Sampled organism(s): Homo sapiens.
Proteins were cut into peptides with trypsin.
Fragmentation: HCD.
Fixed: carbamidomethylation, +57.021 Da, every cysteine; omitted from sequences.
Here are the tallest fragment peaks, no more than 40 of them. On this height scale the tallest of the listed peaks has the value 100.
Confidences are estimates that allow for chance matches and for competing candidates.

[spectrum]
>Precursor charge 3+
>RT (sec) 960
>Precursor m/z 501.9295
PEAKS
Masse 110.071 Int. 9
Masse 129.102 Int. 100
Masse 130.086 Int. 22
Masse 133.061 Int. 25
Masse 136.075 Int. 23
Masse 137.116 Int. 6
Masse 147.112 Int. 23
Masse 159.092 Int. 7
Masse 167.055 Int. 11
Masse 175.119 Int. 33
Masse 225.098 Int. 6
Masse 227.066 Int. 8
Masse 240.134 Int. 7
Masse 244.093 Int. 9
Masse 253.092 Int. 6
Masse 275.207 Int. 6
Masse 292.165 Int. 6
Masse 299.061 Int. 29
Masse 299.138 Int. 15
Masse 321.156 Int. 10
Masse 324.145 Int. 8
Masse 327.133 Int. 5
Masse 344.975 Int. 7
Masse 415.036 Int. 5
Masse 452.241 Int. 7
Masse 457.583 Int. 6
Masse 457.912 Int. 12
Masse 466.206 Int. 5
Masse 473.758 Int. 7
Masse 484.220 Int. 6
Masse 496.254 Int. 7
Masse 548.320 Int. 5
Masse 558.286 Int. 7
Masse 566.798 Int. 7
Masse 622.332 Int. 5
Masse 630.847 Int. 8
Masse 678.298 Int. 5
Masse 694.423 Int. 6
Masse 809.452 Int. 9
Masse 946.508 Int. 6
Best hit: DQKWHDKQYKK
Match confidence: high
Mass error: +2.4 ppm
Share of listed intensity explained: 58%
Bond coverage: 7 of 10
Protein match: Small ribosomal subunit protein uS12 (RPS23, P62266)
Species: Homo sapiens
Precursor neutral mass: 1502.767 Da
Residues the ladder does not order: D1-Q2, K7-Y9
Identified fragments:
- imm H, 110.071
- y1-H2O, 129.102
- y1-NH3, 130.086
- imm Y, 136.075
- y1, 147.112
- imm W, 159.092
- b2-NH3, 227.066
- b2, 244.093
- y2, 275.207
- KWH internal, 452.241
- y7²⁺, 473.758
- parent-NH3³⁺, 496.254
- y4-H2O, 548.320
- y8-NH3²⁺, 558.286
- y8²⁺, 566.798
- y9-NH3²⁺, 622.332
- y9²⁺, 630.847
- b5-NH3, 678.298
- y5, 694.423
- y6, 809.452
- y7, 946.508